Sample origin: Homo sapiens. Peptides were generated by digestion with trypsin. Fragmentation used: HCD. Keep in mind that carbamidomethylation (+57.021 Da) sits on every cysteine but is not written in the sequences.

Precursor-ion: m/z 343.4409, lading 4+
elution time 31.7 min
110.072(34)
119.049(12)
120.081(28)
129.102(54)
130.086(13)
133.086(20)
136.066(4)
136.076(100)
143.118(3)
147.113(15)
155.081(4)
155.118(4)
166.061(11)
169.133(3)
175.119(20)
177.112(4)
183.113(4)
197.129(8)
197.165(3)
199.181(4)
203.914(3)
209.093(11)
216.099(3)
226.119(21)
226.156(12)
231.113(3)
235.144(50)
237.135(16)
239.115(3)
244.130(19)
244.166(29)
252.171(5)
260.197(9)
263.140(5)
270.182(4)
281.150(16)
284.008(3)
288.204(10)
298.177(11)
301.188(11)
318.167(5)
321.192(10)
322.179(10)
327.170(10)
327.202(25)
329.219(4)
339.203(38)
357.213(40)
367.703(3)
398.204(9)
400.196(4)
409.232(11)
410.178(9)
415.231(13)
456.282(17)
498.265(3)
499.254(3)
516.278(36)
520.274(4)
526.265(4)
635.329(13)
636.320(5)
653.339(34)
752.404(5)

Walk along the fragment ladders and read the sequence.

For the precursor at m/z 343.4409 in charge state 4+, the neutral mass is 1369.734 Da.

From a start of water plus a proton (19.018), the y ions read from the C-terminal end:
y1 147.113: +128.095 = K
y2 244.166: +97.053 = P
y3 301.188: +57.022 = G
y4 415.231: +114.043 = N
y5 516.278: +101.047 = T
y6 653.339: +137.061 = H
y7 752.404: +99.065 = V
Whole peptide (MH+) minus the last y ion: 618.34 = a stretch of undetermined residues

From a start of one proton (1.007), the b ions read from the N-terminal end:
b2 244.130: +243.123 = a mass that would fit D + K, or R + S
b3 357.213: +113.083 = L/I
b4 456.282: +99.069 = V

From b 456.282, y 752.404 and the neutral mass: 163.06 = Y

Sequence with mass gaps: <243.123>LVYVHTNGPK. Leu and Ile weigh the same, so both are written L.

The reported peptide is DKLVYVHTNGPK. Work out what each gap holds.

Gap 243.123 -> DK (243.122)
The peptide's calculated mass is 1369.735 Da.

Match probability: 0.99
Peak annotations: 110.072 imm(H), 129.102 y1-H2O, 130.086 y1-NH3, 136.076 imm(Y), 147.113 y1, 155.081 int. GP, 216.099 int. TN, 226.119 b2-H2O, 226.156 y2-H2O, 235.144 int. VY-CO, 237.135 int. VH, 239.115 int. HT, 244.130 b2, 244.166 y2, 263.140 int. VY, 301.188 y3, 318.167 y6-H2O^2, 327.170 y6^2, 329.219 a3, 339.203 b3-H2O, 357.213 b3, 367.703 y7-H2O^2, 398.204 y4-NH3, 400.196 int. YVH, 410.178 int. HTNG, 415.231 y4, 456.282 b4, 498.265 y5-H2O, 499.254 y5-NH3, 516.278 y5, 635.329 y6-H2O, 653.339 y6, 752.404 y7